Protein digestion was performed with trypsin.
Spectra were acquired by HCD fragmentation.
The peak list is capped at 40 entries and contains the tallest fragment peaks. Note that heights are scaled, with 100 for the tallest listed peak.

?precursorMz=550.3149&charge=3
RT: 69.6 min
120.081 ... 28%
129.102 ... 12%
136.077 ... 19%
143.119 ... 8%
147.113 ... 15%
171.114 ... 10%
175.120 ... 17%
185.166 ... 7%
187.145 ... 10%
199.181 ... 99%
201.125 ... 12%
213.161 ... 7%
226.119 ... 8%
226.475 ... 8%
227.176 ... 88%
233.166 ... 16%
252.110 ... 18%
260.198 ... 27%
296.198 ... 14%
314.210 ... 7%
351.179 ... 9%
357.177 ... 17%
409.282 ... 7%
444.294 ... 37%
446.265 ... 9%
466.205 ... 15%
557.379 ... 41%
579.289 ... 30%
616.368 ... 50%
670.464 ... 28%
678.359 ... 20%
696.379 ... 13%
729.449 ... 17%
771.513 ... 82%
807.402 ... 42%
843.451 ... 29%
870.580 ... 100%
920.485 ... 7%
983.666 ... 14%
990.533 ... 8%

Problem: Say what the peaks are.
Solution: y1-H2O 129.102, y1 147.113, b2 252.110, y2 260.198, b3 351.179, internal-GIAD 357.177, y4 446.265, b4 466.205, b5 579.289, y6 616.368, b6 678.359, y7 729.449, b7 807.402, b8 920.485

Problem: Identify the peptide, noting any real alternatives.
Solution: NHVDLVELLGIADIK
Certainty: 99%

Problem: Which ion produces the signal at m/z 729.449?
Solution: The peak at m/z 729.449 is assigned to y7, which represents the last 7 residues (LGIADIK), charge 1+.

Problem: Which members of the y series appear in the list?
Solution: y1, y2, y4, y6 and y7.

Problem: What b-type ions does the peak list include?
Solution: b2, b3, b4, b5, b6, b7 and b8.

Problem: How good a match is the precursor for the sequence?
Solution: Against the calculated m/z of 550.3138, the error is +2.0 ppm.